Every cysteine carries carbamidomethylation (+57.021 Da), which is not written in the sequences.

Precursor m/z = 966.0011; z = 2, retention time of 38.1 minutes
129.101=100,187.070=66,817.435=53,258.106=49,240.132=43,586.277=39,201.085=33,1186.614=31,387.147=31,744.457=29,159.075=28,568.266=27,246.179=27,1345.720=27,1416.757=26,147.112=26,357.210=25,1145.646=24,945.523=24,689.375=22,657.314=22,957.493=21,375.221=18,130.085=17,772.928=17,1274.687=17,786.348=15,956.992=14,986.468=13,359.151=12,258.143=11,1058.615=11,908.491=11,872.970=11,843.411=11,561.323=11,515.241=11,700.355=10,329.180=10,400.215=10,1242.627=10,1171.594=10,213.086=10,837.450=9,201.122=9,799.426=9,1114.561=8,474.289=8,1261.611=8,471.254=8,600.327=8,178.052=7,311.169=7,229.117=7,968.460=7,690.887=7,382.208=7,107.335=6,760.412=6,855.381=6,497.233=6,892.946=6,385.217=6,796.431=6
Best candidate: DAAEKAAESLKGAGASVEVK
Certainty: 0.99
Modifications: none; Molecular formula: C81H139N23O31; Bonds covered: 18 of 19; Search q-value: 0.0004; Source protein: Large ribosomal subunit protein bL12 (rplL, P41102); Residues: 108-127; Measured neutral mass: 1929.988 Da; Order not shown by the fragments: G14-A15
Peaks accounted for:
m/z 129.101: y1-H2O+
m/z 130.085: y1-NH3+
m/z 147.112: y1+
m/z 159.075: a2+
m/z 187.070: b2+
m/z 201.085: AE internal
m/z 201.122: SL internal
m/z 229.117: VE internal
m/z 240.132: EK-H2O internal
m/z 246.179: y2+
m/z 258.106: b3+
m/z 258.143: EK internal
m/z 311.169: AEK-H2O internal
m/z 329.180: AEK internal
m/z 357.210: y3-H2O+
m/z 359.151: a4+
m/z 375.221: y3+
m/z 387.147: b4+
m/z 400.215: AAEK internal
m/z 474.289: y4+
m/z 497.233: b5-H2O+
m/z 515.241: b5+
m/z 561.323: y5+
m/z 568.266: b6-H2O+
m/z 586.277: b6+
m/z 657.314: b7+
m/z 689.375: y7+
m/z 760.412: y8+
m/z 772.928: y16++
m/z 786.348: b8+
m/z 799.426: y9-H2O+
m/z 817.435: y9+
m/z 837.450: y17++
m/z 843.411: b18++
m/z 855.381: b9-H2O+
m/z 872.970: y18++
m/z 892.946: b19++
m/z 908.491: y19++
m/z 945.523: y10+
m/z 956.992: prec-H2O++
m/z 957.493: prec-NH3++
m/z 968.460: b10-H2O+
m/z 986.468: b10+
m/z 1058.615: y11+
m/z 1114.561: b11+
m/z 1145.646: y12+
m/z 1171.594: b12+
m/z 1242.627: b13+
m/z 1274.687: y13+
m/z 1345.720: y14+
m/z 1416.757: y15+

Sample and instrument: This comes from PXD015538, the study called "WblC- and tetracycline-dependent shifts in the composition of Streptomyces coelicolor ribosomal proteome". In terms of species, the sample is from Streptomyces coelicolor A3(2). The study tests whether the antibiotic-responsive transcription factor WblC (WhiB7) changes the protein composition of ribosomes during tetracycline stress in Streptomyces coelicolor. 70S ribosome fractions from untreated wild type, tetracycline-treated wild type and tetracycline-treated ΔwblC cells were compared by label-free quantitative proteomics. YEME cultures treated with 0.25 µg/ml tetracycline for 2 h; 70S ribosomes purified by sucrose gradient, urea denatured, reduced, alkylated, trypsin digested, C18 cleaned; nanoLC C18 100 min gradient, Q Exactive HCD, label-free quantification in MaxQuant. Experimental condition: strain: A3(2); material: 70S ribosome fraction; genotype: wblC deletion mutant; treatment: tetracycline; dose: 0.25 µg/ml; time: 2 h. Peptides were generated by digestion with trypsin. For these measurements the instrument was Q Exactive and fragmentation was done by HCD.